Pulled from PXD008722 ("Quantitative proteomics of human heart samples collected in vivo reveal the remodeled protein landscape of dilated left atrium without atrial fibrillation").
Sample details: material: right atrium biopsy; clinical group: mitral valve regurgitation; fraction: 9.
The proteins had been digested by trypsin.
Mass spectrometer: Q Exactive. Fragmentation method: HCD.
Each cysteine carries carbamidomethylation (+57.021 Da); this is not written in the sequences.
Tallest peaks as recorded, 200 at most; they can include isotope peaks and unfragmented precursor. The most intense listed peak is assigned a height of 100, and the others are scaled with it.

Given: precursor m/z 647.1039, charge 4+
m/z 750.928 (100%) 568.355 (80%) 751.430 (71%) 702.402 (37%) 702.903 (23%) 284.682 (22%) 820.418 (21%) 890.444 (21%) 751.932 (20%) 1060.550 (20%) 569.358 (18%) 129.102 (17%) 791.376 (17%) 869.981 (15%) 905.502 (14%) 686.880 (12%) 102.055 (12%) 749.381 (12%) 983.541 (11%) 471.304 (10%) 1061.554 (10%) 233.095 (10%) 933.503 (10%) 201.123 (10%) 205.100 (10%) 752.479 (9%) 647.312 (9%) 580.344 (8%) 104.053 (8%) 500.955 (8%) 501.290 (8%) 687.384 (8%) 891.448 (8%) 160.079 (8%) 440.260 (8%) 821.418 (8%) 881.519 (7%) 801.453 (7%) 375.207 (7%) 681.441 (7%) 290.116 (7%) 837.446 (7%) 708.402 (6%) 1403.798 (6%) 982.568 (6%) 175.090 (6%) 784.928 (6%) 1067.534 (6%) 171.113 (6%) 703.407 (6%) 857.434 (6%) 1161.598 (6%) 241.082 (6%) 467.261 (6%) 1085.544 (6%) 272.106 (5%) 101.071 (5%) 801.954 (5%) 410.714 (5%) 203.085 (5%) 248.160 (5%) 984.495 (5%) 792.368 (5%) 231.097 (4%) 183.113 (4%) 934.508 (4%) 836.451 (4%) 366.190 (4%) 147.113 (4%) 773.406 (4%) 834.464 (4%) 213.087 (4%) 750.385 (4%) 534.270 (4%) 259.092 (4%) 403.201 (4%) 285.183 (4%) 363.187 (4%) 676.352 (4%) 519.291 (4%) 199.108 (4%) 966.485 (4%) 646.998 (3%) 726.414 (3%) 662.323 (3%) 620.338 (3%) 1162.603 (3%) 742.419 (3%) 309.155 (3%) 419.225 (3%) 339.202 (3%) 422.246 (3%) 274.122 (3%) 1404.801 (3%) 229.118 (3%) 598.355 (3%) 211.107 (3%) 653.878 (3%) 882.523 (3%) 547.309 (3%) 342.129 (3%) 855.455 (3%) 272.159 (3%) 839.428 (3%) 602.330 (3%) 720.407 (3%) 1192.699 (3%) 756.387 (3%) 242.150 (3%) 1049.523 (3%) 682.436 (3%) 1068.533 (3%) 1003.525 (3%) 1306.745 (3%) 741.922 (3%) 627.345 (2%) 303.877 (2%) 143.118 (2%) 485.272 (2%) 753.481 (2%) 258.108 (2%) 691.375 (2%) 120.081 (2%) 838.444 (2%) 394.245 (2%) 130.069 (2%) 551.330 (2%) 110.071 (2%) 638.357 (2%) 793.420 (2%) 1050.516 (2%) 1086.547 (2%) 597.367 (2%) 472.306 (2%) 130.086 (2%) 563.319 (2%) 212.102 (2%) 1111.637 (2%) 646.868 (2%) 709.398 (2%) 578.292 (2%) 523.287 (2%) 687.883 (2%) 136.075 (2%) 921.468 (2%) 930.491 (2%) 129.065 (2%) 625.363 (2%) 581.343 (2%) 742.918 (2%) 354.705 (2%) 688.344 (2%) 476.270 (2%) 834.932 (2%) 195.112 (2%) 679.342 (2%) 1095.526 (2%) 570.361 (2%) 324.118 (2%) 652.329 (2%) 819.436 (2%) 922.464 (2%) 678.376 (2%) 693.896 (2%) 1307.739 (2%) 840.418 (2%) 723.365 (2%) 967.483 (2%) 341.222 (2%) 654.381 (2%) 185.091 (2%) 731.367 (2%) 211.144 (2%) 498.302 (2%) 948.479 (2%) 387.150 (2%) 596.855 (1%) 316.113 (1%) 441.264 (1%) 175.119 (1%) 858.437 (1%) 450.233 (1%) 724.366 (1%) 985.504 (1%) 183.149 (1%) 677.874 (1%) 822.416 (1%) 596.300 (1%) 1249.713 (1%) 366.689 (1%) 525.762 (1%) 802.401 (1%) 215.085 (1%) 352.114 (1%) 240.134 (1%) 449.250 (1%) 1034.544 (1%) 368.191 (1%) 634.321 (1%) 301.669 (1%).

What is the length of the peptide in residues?
Residue count: 24.

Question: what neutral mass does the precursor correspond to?
It comes to 2584.386 Da, via (m/z − 1.00728) × 4.

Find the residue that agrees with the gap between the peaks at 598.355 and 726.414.
The match is glutamine (Q): gap 128.059, residue mass 128.059.

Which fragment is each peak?
147.113: y1 +K, 471.304: y4 +PAR, 568.355: y5 +P, 284.682: y5 2+, 681.441: y6 +L, 341.222: y6 2+, 752.479: y7 +A, 881.519: y8 +E, 982.568: y9 +T, 1192.699: y11 +PL, 596.855: y11 2+, 1249.713: y12 +G, 625.363: y12 2+, 1306.745: y13 +G, 653.878: y13 2+, 1403.798: y14 +P, 702.402: y14 2+, 750.928: y15 2+ +P, 500.955: y15 3+, 801.453: y16 2+ +T, 930.491: y18 2+ +EE, 229.118: b2 +EV, 485.272: b4 +KQ, 598.355: b5 +L, 726.414: b6 +Q, 855.455: b7 +E, 984.495: b8 +E, 1085.544: b9 +T, 129.102: y1-H2O, 130.086: y1-NH3, 551.330: y5-NH3, 693.896: y14-NH3 2+, 741.922: y15-H2O 2+, 742.419: y15-NH3 2+, 211.107: b2-H2O, 339.202: b3-H2O, 467.261: b4-H2O, 580.344: b5-H2O, 708.402: b6-H2O, 354.705: b6-H2O 2+, 837.446: b7-H2O, 419.225: b7-H2O 2+, 966.485: b8-H2O, 1067.534: b9-H2O, 534.270: b9-H2O 2+, 688.344: b13-H2O 2+, 793.420: b15-H2O 2+, 102.055: a1, 201.123: a2, 570.361: a5, 171.113: internal TP-CO, 183.149: internal PL-CO, 195.112: internal PP, 199.108: internal TP, 211.144: internal PL, 212.102: internal PGG, 213.087: internal ET-H2O, 231.097: internal ET, 241.082: internal EE-H2O, 242.150: internal QL, 258.108: internal QE, 259.092: internal EE, 309.155: internal PPGG, 387.150: internal QEE, 498.302: internal KQLQ, 519.291: internal PPGGPL, 523.287: internal PGGPLT, 101.071: imm Q, 285.183: y5 2+ isotope, 472.306: y4 isotope, 501.290: y15 3+ isotope, 569.358: y5 isotope, 581.343: b5-H2O isotope, 654.381: y13 2+ isotope, 702.903: y14 2+ isotope, 703.407: y14 2+ 2nd isotope, 742.918: y15-NH3 2+ isotope, 751.430: y15 2+ isotope, 751.932: y15 2+ 2nd isotope, 753.481: y7 isotope, 801.954: y16 2+ isotope, 838.444: b7-H2O isotope, 882.523: y8 isotope, 967.483: b8-H2O isotope, 985.504: b8 isotope, 1068.533: b9-H2O isotope, 1086.547: b9 isotope, 1307.739: y13 isotope, 1404.801: y14 isotope

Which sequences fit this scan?
EVKQLQEETPPGGPLTEALPPARK - 99%

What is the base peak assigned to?
The ion observed at m/z 750.928 is y15 2+. It represents the last 15 residues (PPGGPLTEALPPARK), charge 2+.

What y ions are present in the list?
y1, y4, y5, y6, y7, y8, y9, y11, y12, y13, y14, y15, y16 and y18.

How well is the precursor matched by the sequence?
That is an error of +0.2 ppm, since the calculated m/z is 647.1038.

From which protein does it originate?
NADH dehydrogenase [ubiquinone] 1 beta subcomplex subunit 9 (NDUFB9, Q9Y6M9), residues 136 to 159.